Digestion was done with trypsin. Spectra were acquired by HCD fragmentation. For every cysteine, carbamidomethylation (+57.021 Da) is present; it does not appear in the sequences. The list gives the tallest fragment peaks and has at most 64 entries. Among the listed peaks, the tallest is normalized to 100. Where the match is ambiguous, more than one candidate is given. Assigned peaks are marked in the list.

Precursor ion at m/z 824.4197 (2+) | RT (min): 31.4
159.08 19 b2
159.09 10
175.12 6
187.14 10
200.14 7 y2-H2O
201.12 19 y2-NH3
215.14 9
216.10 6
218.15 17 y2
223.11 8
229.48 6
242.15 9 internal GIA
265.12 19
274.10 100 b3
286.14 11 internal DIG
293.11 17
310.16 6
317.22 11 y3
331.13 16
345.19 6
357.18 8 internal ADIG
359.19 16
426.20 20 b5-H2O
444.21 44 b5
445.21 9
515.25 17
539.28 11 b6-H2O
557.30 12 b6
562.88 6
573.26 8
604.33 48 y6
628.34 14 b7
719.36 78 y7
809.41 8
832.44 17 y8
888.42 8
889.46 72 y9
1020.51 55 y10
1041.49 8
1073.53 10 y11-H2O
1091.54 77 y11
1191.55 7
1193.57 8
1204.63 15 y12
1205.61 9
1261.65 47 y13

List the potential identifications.
SADIGIAMGIN[Deamidated]GTEVAK
Probability correct: 0.99
Alternative assignments: n/a

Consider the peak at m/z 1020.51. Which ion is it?
m/z 1020.51 is due to y10, that is, the last 10 residues (MGINGTEVAK), charge 1+.

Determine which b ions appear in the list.
b2, b3, b5, b6 and b7.

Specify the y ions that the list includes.
y2, y3, y6, y7, y8, y9, y10, y11, y12 and y13.

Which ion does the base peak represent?
At m/z 274.10: b3, corresponding to the first 3 residues (SAD), charge 1+.